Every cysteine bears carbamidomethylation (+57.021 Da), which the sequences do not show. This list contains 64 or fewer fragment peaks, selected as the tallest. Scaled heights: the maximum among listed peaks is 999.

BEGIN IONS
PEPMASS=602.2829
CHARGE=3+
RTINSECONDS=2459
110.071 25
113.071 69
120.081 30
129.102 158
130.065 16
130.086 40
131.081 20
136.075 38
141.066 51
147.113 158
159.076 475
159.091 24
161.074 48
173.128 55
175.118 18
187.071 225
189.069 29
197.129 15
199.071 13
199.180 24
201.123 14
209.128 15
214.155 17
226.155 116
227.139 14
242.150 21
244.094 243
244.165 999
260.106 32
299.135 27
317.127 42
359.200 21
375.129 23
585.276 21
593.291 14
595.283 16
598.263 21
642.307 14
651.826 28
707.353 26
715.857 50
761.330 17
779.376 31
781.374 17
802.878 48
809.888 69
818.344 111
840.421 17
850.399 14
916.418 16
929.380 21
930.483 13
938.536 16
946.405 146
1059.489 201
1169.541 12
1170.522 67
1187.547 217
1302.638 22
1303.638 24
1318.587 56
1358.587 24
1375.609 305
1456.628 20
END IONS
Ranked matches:
1) DAGMQLQGYRYYDPK: 99%
PTMs: none | Chemical formula: C80H117N21O25S | Monoisotopic mass: 1803.8250 Da | Precursor error: +1.0 ppm | Explained intensity: 65% | Bonds covered: 7 of 14 | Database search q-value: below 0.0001 | Order not shown by the fragments: D1-A2, Q7-D13
Ions assigned: 129.102: y1-H2O; 130.086: y1-NH3; 136.075: immonium Y; 147.113: y1; 159.076: a2; 161.074: internal GM-CO; 187.071: b2; 189.069: internal GM; 214.155: internal QL-CO; 226.155: y2-H2O; 227.139: y2-NH3; 242.150: internal QL; 244.094: b3; 244.165: y2; 260.106: internal MQ; 317.127: internal GMQ; 375.129: b4; 595.283: y9++; 598.263: b6-H2O; 651.826: y10++; 707.353: y11-NH3++; 715.857: y11++; 781.374: y12++; 809.888: y13++; 946.405: b9-H2O; 1302.638: y10; 1303.638: y10 iso1

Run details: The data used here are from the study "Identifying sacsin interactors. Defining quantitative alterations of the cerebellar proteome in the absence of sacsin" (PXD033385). The study covers Homo sapiens and Mus musculus. Mouse cerebellum lysed in 8 M urea, in-solution trypsin digestion, label-free nLC-ESI-MS/MS on Orbitrap Exploris 480; sacsin immunoprecipitation eluates from differentiated SH-SY5Y cells analysed on Q Exactive HF. Recorded for this sample: strain: C57BL/6; material: cerebellum; genotype: Sacs knockout; extract: whole tissue lysate (8 M urea); method: Orbitrap Exploris 480. The digest was prepared with trypsin. The method of fragmentation was HCD.